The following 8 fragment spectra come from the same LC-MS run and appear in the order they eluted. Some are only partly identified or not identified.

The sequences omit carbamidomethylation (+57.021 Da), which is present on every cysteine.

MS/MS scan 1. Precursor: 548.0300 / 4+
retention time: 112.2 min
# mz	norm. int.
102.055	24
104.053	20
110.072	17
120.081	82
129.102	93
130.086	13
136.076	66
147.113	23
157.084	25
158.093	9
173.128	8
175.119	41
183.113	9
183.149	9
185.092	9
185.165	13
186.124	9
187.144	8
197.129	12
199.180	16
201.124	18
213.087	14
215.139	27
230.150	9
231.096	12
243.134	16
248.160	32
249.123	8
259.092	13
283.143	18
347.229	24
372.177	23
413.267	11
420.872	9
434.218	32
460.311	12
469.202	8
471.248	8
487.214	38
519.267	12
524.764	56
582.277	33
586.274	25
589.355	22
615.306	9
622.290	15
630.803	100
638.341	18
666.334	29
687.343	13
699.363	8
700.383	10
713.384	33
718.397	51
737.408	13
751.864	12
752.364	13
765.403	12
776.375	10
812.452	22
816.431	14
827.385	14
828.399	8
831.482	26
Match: MKINVTEIPDTLREDQMR
ID confidence: 90%
Other contenders: -
Calculated monoisotopic mass: 2188.0980 Da
Explained intensity: 28%
Cleavages seen: 7 of 17
Precursor neutral mass: 2188.091 Da
Peak annotations: 175.119 (y1) | 434.218 (y3) | 524.764 (y8(2+)) | 582.277 (y9(2+)) | 630.803 (y10(2+)) | 420.872 (y10(3+)) | 687.343 (y11(2+)) | 751.864 (y12(2+)) | 816.431 (b7) | 158.093 (y1-17) | 622.290 (y10-17(2+)) | 102.055 (imm. E) | 104.053 (imm. M) | 752.364 (y12(2+) 13C)

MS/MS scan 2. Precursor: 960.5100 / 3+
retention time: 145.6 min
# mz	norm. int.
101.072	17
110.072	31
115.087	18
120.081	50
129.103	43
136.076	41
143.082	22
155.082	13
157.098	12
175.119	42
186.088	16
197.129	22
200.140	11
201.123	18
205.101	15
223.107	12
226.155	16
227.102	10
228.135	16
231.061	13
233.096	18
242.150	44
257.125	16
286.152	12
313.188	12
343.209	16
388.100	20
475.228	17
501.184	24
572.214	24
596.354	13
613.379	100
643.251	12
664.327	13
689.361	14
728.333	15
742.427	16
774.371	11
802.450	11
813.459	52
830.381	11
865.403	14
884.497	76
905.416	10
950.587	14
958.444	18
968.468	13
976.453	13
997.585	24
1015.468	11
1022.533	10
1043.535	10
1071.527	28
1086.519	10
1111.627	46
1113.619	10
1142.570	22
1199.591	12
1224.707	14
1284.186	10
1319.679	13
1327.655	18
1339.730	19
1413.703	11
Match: AAVAGEDGRMIAGQVLDINLAAEPKVNR picked at isotope +1
ID confidence: 90%
Other contenders: -
Calculated monoisotopic mass: 2877.5131 Da
Explained intensity: 54%
Cleavages seen: 17 of 27
Precursor neutral mass: 2878.508 Da (M+1 peak)
Peak annotations: 175.119 (y1) | 613.379 (y5) | 742.427 (y6) | 813.459 (y7) | 884.497 (y8) | 997.585 (y9) | 1111.627 (y10) | 1224.707 (y11) | 1339.730 (y12) | 143.082 (b2) | 242.150 (b3) | 313.188 (b4) | 958.444 (b10) | 1071.527 (b11) | 1142.570 (b12) | 1199.591 (b13) | 1327.655 (b14) | 664.327 (b14(2+)) | 596.354 (y5-17) | 115.087 (a2) | 1043.535 (a11) | 186.088 (int GQ) | 200.140 (int QV-28) | 226.155 (int PK) | 227.102 (int EP) | 228.135 (int QV) | 257.125 (int AGQ) | 101.072 (imm. Q)

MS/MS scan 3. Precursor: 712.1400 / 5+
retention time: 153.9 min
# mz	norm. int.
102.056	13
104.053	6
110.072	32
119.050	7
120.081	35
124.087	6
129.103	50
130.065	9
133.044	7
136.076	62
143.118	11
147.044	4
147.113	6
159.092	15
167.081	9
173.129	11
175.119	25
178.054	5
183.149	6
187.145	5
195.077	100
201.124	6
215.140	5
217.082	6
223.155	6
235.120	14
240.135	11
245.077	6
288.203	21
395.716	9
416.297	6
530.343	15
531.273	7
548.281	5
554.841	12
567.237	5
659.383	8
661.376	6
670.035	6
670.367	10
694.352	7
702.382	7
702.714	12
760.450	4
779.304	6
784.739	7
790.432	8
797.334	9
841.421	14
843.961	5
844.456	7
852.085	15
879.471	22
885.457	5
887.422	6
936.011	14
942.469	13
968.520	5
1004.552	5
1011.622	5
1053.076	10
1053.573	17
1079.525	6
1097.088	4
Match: [+42.0106]-QMEKDETVSDCSPHIANIGRLVEDMENKIR
ID confidence: 90%
Other contenders: -
Calculated monoisotopic mass: 3555.6756 Da
Explained intensity: 36%
Cleavages seen: 13 of 29
Precursor neutral mass: 3555.664 Da
Peak annotations: 175.119 (y1) | 288.203 (y2) | 416.297 (y3) | 530.343 (y4) | 659.383 (y5) | 790.432 (y6) | 395.716 (y6(2+)) | 843.961 (y14(2+)) | 879.471 (y15(2+)) | 936.011 (y16(2+)) | 1004.552 (y17(2+)) | 670.035 (y17(3+)) | 1053.076 (y18(2+)) | 702.382 (y18(3+)) | 784.739 (y20(3+)) | 852.085 (y22(3+)) | 102.056 (imm. E) | 104.053 (imm. M) | 110.072 (imm. H) | 133.044 (imm. C(cam)) | 670.367 (y17(3+) 13C) | 702.714 (y18(3+) 13C) | 844.456 (y14(2+) 13C) | 1053.573 (y18(2+) 13C)

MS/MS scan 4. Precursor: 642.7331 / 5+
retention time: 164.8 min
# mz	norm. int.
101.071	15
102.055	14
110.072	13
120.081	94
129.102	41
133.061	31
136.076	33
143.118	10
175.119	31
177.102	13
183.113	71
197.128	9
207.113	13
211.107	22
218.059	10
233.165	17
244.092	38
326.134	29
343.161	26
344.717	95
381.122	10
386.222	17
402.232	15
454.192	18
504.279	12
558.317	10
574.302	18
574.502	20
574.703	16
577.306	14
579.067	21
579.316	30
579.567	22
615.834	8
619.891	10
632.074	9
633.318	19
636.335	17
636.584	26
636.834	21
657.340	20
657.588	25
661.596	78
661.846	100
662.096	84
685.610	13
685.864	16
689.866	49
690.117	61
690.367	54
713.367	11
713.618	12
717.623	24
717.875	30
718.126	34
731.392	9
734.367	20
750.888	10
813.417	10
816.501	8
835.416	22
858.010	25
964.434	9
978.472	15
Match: [-17.0265]-QVDQLTNDKARVEVERDNLAEDIMRLR
ID confidence: 90%
Other contenders: -
Calculated monoisotopic mass: 3208.6259 Da
Explained intensity: 20%
Cleavages seen: 8 of 26
Precursor neutral mass: 3208.629 Da
Peak annotations: 175.119 (y1) | 344.717 (y5(2+)) | 402.232 (y6(2+)) | 615.834 (y10(2+)) | 577.306 (y14(3+)) | 211.107 (b2) | 326.134 (b3) | 454.192 (b4) | 558.317 (y4-17) | 183.113 (a2) | 101.071 (imm. Q) | 102.055 (imm. E)

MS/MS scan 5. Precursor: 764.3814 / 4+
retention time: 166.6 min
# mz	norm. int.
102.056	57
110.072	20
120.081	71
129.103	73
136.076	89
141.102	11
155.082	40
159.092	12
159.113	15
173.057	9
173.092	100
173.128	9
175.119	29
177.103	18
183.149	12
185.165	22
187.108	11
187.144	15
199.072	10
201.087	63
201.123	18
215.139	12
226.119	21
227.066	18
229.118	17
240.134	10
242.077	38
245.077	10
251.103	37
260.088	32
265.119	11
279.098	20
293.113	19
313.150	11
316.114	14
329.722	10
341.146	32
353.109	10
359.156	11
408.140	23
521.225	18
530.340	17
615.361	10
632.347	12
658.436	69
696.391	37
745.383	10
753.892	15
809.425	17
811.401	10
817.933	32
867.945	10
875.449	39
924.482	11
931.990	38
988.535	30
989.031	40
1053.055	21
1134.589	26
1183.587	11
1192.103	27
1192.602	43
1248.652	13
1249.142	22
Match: AEDGSVIDYELIDQDARDLYDAGVKRK
ID confidence: 99%
Other contenders: -
Calculated monoisotopic mass: 3053.4942 Da
Explained intensity: 71%
Cleavages seen: 12 of 26
Precursor neutral mass: 3053.496 Da
Peak annotations: 658.436 (y6) | 329.722 (y6(2+)) | 696.391 (y12(2+)) | 817.933 (y14(2+)) | 875.449 (y15(2+)) | 931.990 (y16(2+)) | 988.535 (y17(2+)) | 1053.055 (y18(2+)) | 1134.589 (y19(2+)) | 1192.103 (y20(2+)) | 1248.652 (y21(2+)) | 201.087 (b2) | 316.114 (b3) | 129.103 (y1-18) | 809.425 (y14-17(2+)) | 1183.587 (y20-17(2+)) | 173.092 (a2) | 159.113 (int SV-28) | 173.057 (int DG) | 187.108 (int SV) | 201.123 (int ID-28) | 227.066 (int ED-18) | 229.118 (int ID) | 242.077 (int DGS-18) | 245.077 (int ED) | 251.103 (int DY-28) | 260.088 (int DGS) | 265.119 (int YE-28) | 279.098 (int DY) | 293.113 (int YE) | 359.156 (int DGSV) | 408.140 (int DYE) | 521.225 (int IDYE) | 102.056 (imm. E) | 136.076 (imm. Y) | 989.031 (y17(2+) 13C) | 1192.602 (y20(2+) 13C)

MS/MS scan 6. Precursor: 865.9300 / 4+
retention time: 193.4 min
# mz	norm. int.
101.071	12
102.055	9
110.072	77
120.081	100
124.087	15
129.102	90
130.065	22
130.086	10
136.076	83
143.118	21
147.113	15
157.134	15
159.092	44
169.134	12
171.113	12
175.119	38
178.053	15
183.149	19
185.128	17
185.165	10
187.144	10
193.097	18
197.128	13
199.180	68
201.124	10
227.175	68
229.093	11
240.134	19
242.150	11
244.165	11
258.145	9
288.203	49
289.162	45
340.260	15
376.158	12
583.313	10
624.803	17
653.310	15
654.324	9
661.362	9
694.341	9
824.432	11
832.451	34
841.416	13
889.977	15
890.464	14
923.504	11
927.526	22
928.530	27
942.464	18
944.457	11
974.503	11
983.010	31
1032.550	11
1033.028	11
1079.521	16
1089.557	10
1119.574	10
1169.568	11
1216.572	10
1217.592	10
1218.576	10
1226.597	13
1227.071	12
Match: LLLAGYDDFNCNVWDALKADRAGVLAGHDNR picked at isotope +1
ID confidence: 90%
Other contenders: -
Calculated monoisotopic mass: 3458.6790 Da
Explained intensity: 53%
Cleavages seen: 13 of 30
Precursor neutral mass: 3459.691 Da (M+1 peak)
Peak annotations: 175.119 (y1) | 289.162 (y2) | 583.313 (y11(2+)) | 832.451 (y16(2+)) | 889.977 (y17(2+)) | 983.010 (y18(2+)) | 1032.550 (y19(2+)) | 1089.557 (y20(2+)) | 1169.568 (y21(2+)) | 1226.597 (y22(2+)) | 227.175 (b2) | 340.260 (b3) | 841.416 (b22(3+)) | 974.503 (y18-17(2+)) | 1217.592 (b21-17(2+)) | 199.180 (a2) | 157.134 (int LA-28) | 185.128 (int LA) | 242.150 (int LAG) | 110.072 (imm. H) | 120.081 (imm. F) | 136.076 (imm. Y) | 159.092 (imm. W)

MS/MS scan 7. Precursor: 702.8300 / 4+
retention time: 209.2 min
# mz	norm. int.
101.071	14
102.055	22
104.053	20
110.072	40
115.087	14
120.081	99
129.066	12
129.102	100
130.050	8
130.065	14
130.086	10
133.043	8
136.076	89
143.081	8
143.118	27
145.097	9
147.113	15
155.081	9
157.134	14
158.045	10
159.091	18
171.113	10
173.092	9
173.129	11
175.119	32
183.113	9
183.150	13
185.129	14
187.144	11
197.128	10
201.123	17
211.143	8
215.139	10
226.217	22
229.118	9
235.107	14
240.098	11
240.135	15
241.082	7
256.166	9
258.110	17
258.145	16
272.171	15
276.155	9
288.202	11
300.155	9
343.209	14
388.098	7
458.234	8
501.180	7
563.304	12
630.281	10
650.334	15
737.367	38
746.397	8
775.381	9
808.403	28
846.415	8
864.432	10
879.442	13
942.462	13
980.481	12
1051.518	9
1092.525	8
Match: EKLCYVALDFEQ[+0.9840]EMATAASSSSLEK
ID confidence: 90%
Other contenders: EKLCYVALDFEQEMATAASSSSLEK picked at isotope +1 [10%]
The 1 Da shift has two readings: isotope or deamidation.
Calculated monoisotopic mass: 2807.2881 Da
Explained intensity: 66%
Cleavages seen: 11 of 24
Precursor neutral mass: 2807.291 Da
Peak annotations, assuming the first: 147.113 (y1) | 276.155 (y2) | 563.304 (y5) | 650.334 (y6) | 737.367 (y7) | 808.403 (y8) | 879.442 (y9) | 980.481 (y10) | 1051.518 (y11) | 258.145 (b2) | 864.432 (b7) | 129.102 (y1-18) | 130.086 (y1-17) | 240.135 (b2-18) | 775.381 (b6-18) | 846.415 (b7-18) | 102.055 (a1) | 115.087 (int AA-28) | 143.081 (int AA) | 143.118 (int VA-28) | 145.097 (int AT-28) | 155.081 (int AT-18) | 157.134 (int AL-28) | 171.113 (int VA) | 173.092 (int AT) | 173.129 (int SL-28) | 183.113 (int SL-18) | 185.129 (int AL) | 201.123 (int SL) | 229.118 (int LD) | 300.155 (int ALD) | 104.053 (imm. M) | 120.081 (imm. F) | 133.043 (imm. C(cam)) | 136.076 (imm. Y)

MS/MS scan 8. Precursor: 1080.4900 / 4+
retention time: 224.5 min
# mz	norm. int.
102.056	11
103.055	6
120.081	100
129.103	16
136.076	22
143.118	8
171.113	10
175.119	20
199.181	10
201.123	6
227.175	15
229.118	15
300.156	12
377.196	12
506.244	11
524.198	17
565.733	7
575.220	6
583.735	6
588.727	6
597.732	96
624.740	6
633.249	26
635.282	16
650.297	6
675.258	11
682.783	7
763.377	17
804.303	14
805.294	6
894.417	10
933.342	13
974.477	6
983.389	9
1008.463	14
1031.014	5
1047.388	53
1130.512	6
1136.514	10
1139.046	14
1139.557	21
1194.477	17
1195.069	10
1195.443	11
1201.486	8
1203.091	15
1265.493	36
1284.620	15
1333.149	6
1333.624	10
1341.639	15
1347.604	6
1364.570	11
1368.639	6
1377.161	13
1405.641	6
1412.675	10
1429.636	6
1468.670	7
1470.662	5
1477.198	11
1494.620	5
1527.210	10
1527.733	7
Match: QMREMEENFAVEAANYQDTIGRLQDEIQNMKEEMAR picked at isotope +1
ID confidence: 60%
Other contenders: QMREMEEN[+0.9840]FAVEAANYQDTIGRLQDEIQNMKEEMAR [15%]; Q[+0.9840]MREMEENFAVEAANYQDTIGRLQDEIQNMKEEMAR [10%]
Precursor neutral mass: 4317.931 Da (M+1 peak)
Peak annotations, assuming the first: 175.119 (y1) | 377.196 (y3) | 506.244 (y4) | 635.282 (y5) | 763.377 (y6) | 894.417 (y7) | 1008.463 (y8) | 1136.514 (y9) | 974.477 (y16(2+)) | 1031.014 (y17(2+)) | 1139.046 (y19(2+)) | 1203.091 (y20(2+)) | 1284.620 (y21(2+)) | 1341.639 (y22(2+)) | 1377.161 (y23(2+)) | 1412.675 (y24(2+)) | 1477.198 (y25(2+)) | 1494.620 (b12) | 1470.662 (b25(2+)) | 1368.639 (y23-17(2+)) | 1468.670 (y25-17(2+)) | 1347.604 (b11-18) | 300.156 (int AVE) | 102.056 (imm. E) | 120.081 (imm. F) | 136.076 (imm. Y) | 1139.557 (y19(2+) 13C)

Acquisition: Sample organism: Homo sapiens. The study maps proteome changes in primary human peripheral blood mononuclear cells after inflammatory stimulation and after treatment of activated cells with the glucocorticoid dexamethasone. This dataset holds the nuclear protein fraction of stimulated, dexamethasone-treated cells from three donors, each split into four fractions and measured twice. Conditions of this sample: material: peripheral blood mononuclear cells; treatment: inflammatory stimulation plus dexamethasone; extract: nuclear proteins; method: Q Exactive LC-MS/MS. Cleaved with trypsin. These are HCD spectra.